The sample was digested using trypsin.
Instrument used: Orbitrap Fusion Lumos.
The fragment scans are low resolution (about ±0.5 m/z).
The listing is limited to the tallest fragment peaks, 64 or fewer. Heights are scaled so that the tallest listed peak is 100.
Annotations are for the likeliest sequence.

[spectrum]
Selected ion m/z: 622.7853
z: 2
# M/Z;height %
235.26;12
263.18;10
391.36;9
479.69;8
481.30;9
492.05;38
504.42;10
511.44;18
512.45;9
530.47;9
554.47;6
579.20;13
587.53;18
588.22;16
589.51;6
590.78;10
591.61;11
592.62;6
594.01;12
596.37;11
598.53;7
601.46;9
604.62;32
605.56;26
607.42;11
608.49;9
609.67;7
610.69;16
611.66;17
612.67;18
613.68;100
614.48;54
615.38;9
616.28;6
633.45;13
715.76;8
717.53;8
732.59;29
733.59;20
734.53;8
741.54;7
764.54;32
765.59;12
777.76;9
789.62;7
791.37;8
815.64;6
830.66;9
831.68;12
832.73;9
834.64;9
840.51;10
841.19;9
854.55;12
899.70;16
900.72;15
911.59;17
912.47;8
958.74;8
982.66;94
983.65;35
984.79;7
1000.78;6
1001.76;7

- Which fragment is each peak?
  y3 at 391.36; y4 at 504.42; y5 at 633.45; y6 at 764.54; y7 at 911.59; y8 at 982.66; y8^2 at 492.05; b2 at 263.18; b4 at 481.30; b6 at 741.54; b7 at 854.55; a2 at 235.26; precursor-18^2 at 613.68; y6 M+1 at 765.59; y7 M+1 at 912.47; y8 M+1 at 983.65

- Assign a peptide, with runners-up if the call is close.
  YVAM[+15.9949]MELSER
Confidence: 0.98